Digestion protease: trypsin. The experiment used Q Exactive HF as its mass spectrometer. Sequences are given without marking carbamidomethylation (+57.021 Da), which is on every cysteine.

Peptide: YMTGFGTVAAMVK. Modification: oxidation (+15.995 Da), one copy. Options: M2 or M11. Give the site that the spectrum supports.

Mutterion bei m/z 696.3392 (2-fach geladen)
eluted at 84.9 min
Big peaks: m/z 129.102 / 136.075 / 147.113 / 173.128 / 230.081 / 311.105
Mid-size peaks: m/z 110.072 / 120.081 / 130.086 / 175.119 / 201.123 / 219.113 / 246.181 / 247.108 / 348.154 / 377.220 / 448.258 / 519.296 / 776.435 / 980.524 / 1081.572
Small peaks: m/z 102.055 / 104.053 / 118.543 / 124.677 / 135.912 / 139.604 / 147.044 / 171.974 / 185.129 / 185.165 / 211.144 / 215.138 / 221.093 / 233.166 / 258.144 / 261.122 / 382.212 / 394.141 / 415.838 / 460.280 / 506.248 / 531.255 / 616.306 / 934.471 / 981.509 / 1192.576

The observation of b(2) at 311.105, y(8) at 776.435 and y(11) at 1081.572 is consistent with M2 and inconsistent with M11. The residue carrying it is M2: YM(+15.99)TGFGTVAAMVK.

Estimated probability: 99%
Explained peaks: 104.053 immonium M | 120.081 immonium F | 129.102 y(1)-H2O | 130.086 y(1)-NH3 | 136.075 immonium Y | 147.113 y(1) | 173.128 internal TV-CO | 201.123 internal TV | 246.181 y(2) | 247.108 b(2)-CH4SO | 258.144 internal GTV | 311.105 b(2) | 348.154 b(3)-CH4SO | 377.220 y(3) | 394.141 b(3)-H2O | 448.258 y(4) | 519.296 y(5) | 776.435 y(8) | 980.524 y(10) | 1081.572 y(11)